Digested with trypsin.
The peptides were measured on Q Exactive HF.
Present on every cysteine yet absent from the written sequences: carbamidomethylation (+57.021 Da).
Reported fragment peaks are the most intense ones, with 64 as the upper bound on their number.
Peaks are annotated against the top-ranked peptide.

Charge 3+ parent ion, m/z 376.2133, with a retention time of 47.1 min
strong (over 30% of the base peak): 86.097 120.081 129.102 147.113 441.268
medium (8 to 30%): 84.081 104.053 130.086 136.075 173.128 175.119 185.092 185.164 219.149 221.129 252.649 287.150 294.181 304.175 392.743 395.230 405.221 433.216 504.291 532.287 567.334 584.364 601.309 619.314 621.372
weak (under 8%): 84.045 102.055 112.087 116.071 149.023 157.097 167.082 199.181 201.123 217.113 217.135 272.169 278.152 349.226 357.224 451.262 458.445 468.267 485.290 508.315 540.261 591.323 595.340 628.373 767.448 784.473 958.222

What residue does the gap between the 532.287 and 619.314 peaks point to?
Measured gap 87.027 versus residue mass 87.032: a match to serine (S).

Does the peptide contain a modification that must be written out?
No reportable modification.

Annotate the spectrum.
147.113 -> y1 +K, 294.181 -> y2 +F, 395.230 -> y3 +T, 508.315 -> y4 +L, 595.340 -> y5 +S, 304.175 -> b2 +FR, 433.216 -> b3 +E, 217.113 -> b3^2, 532.287 -> b4 +V, 619.314 -> b5 +S, 129.102 -> y1-H2O, 130.086 -> y1-NH3, 287.150 -> b2-NH3, 601.309 -> b5-H2O, 405.221 -> a3, 504.291 -> a4, 591.323 -> a5, 173.128 -> int SL-CO, 201.123 -> int SL, 84.045 -> Imm-E-H2O, 84.081 -> Imm-K-NH3, 86.097 -> Imm-L/I, 102.055 -> Imm-E, 112.087 -> Imm-R-NH3, 120.081 -> Imm-F

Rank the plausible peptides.
FREVSLTFK (99%)

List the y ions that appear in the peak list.
y1, y2, y3, y4 and y5.